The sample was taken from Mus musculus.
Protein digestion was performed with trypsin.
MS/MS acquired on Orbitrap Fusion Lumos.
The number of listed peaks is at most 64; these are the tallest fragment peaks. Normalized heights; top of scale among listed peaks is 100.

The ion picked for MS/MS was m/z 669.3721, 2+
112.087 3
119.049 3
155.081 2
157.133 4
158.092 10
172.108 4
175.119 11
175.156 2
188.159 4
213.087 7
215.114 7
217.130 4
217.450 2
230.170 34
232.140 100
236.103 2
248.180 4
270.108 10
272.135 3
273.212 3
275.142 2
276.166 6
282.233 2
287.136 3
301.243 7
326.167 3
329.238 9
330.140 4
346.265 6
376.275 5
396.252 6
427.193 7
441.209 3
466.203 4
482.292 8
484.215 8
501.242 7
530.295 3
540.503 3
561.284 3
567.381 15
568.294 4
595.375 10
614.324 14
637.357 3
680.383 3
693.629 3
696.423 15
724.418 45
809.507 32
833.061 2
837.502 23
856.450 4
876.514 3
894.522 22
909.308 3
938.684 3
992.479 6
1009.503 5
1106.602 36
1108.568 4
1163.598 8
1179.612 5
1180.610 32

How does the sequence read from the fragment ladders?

Precursor m/z 669.3721, charge 2+, neutral mass 1336.730 Da.

In the y series, reading runs from the C-terminus and begins at water plus a proton (19.018):
y1 175.119: +156.101 = R
y2 232.140: +57.021 = G
y? 501.242: +269.102 = a gap (residues unknown)
y? 614.324: +113.082 = L/I
y? 856.450: +242.126 = a gap, perhaps E + L/I
y? 1009.503: +153.053 = H(+15.99)
Beyond the last y ion, up to the whole peptide (MH+): 328.23 = V with the terminal +229.16

b ions read from the N-terminal end; the starting point is a proton (1.007):
b1 329.238: +328.231 = V with the terminal +229.16
b2 482.292: +153.054 = H(+15.99)
b3 595.375: +113.083 = L/I
b4 724.418: +129.043 = E
b5 837.502: +113.084 = L/I
b6 894.522: +57.020 = G
b8 1106.602: +212.080 = a gap, perhaps D + P
Subtracting water and the last b ion from MH+: 213.12 = a gap, perhaps G + R, or N + V

Partial sequence: (+229.16)-VH(+15.99)LELG[gap 212.080]GR. L stands for leucine or isoleucine, which have the same mass.

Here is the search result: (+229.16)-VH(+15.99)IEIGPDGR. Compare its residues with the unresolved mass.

- PD: calculated 212.080, observed 212.080
Whole peptide: calculated 1336.730 Da, measured 1336.730.

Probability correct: 90%
Peaks accounted for: 112.087 [imm R-17]; 155.081 [GP internal]; 158.092 [y1-17]; 175.119 [y1]; 213.087 [PD internal]; 215.114 [y2-17]; 230.170 [tag ion]; 232.140 [y2]; 270.108 [GPD internal]; 301.243 [a1]; 329.238 [b1]; 330.140 [y3-17]; 427.193 [y4-17]; 482.292 [b2]; 484.215 [y5-17]; 501.242 [y5]; 567.381 [a3]; 595.375 [b3]; 614.324 [y6]; 696.423 [a4]; 724.418 [b4]; 809.507 [a5]; 837.502 [b5]; 856.450 [y8]; 876.514 [b6-18]; 894.522 [b6]; 992.479 [y9-17]; 1009.503 [y9]; 1106.602 [b8]